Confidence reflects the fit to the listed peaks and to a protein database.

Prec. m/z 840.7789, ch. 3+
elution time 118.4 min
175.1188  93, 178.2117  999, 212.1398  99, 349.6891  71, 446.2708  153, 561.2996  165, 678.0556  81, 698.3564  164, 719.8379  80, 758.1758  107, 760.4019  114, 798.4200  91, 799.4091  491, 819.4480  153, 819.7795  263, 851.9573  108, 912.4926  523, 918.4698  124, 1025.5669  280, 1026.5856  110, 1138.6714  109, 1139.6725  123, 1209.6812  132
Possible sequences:
- KM(+15.99)LEEIMKYEALILTHDASIR (prob. 70%)
- KMLEEIM(+15.99)KYEALILTHDASIR (prob. 30%)
Too few site-determining ions to place the modification firmly.
Precursor neutral mass: 2519.315 Da
Peak identities (best match): 175.12 = y1, 212.14 = b2-64, 349.69 = y6^2, 446.27 = y4, 561.30 = y5, 698.36 = y6, 760.40 = b6, 799.41 = y7, 819.45 = parent-64^3, 819.78 = parent-64^3 iso1, 912.49 = y8, 1025.57 = y9, 1138.67 = y10, 1139.67 = y10 iso1, 1209.68 = y11

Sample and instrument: The specimen is from Macaca mulatta. High Select depletion of abundant plasma proteins, detergent-cocktail extraction, precipitation and on-pellet trypsin digestion (SEPOD); nano-LC on 65 cm CSH C18 column, 180 min gradient, Orbitrap Fusion Lumos DDA, 240k MS1, HCD MS2 in Orbitrap. Sample details: material: depleted plasma; health: cortical injury of primary motor cortex; time: 14 days after injury (before second infusion). Protease used: trypsin. Which instrument and fragmentation? Orbitrap Fusion Lumos and HCD.